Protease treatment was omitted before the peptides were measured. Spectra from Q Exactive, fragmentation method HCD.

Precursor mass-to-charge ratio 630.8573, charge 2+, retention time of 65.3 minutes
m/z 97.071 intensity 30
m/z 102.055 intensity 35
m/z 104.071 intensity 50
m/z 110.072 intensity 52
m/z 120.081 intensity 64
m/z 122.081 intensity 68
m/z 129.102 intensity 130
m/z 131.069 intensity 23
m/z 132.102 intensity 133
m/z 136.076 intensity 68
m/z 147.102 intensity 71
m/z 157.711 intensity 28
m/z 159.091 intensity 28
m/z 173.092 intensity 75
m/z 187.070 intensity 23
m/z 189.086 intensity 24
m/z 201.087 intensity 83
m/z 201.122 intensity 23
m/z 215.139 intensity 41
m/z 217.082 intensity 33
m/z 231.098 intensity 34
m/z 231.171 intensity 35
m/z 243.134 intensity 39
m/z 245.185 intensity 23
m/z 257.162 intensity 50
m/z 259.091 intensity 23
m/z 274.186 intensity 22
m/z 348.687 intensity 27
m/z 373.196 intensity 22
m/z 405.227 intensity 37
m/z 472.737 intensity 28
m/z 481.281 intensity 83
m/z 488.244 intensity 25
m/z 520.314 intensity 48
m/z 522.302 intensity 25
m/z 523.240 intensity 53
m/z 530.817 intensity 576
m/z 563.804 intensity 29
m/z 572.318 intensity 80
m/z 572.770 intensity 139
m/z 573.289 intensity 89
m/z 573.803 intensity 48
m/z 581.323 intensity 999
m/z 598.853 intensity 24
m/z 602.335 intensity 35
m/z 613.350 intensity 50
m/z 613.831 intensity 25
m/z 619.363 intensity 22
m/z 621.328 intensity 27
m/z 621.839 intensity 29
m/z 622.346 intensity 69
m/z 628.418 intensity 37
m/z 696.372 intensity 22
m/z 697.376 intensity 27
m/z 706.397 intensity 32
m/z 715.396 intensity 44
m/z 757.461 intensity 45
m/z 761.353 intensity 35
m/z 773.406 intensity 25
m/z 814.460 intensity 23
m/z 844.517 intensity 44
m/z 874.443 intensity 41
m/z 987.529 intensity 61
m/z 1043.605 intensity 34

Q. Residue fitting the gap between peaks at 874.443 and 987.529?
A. Taking the difference yields 113.086, in agreement with leucine or isoleucine (L/I), residue mass 113.084.

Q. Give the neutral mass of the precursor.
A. 1259.700 Da, i.e. (m/z − 1.00728) × 2.

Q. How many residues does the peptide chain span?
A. A total of 10 residues.

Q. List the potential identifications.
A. AEFREQILRV
Estimated confidence: high

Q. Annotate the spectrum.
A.
102.06 immonium E
120.08 immonium F
173.09 a2
201.09 b2
257.16 y2-NH3
274.19 y2
522.30 y8-NH3^2+
530.82 y8^2+
563.80 b9-NH3^2+
572.32 b9^2+
622.35 prec-NH3^2+
628.42 y5
757.46 y6
761.35 b6
874.44 b7
987.53 b8
1043.61 y8-NH3

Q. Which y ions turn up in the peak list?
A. y2, y5, y6 and y8.

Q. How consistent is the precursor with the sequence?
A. The m/z should be 630.8566 in theory, so the error is +1.1 ppm.